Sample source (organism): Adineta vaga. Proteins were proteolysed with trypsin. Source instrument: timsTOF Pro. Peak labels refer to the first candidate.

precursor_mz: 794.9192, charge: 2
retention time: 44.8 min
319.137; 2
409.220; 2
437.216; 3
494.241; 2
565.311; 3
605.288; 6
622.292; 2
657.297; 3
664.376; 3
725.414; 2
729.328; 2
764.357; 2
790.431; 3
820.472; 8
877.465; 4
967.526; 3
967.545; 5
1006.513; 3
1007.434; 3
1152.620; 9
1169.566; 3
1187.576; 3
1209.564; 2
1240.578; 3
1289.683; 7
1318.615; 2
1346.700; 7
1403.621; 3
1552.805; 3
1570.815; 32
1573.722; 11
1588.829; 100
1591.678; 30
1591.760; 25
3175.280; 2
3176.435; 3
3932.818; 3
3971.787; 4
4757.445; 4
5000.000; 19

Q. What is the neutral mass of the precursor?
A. 1587.824 Da, found by subtracting 1.00728 from the m/z and multiplying the difference by 2.

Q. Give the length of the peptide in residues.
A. Number of residues: 14.

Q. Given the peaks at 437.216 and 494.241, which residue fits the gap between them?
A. A gap of 57.025 fits glycine (G), residue mass 57.021.

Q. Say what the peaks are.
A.
a4: 409.220
b4: 437.216
b5: 494.241
y4: 565.311
b6: 622.292
y5: 664.376
y7: 820.472
y8: 967.545
b10-H2O: 1006.513
y10: 1152.620
b11-H2O: 1169.566
b11: 1187.576
y11: 1289.683
y12: 1346.700
parent: 1588.829

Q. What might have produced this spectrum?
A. ELGHGQFGVVYQVR, firm

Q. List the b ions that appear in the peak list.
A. b4, b5, b6 and b11.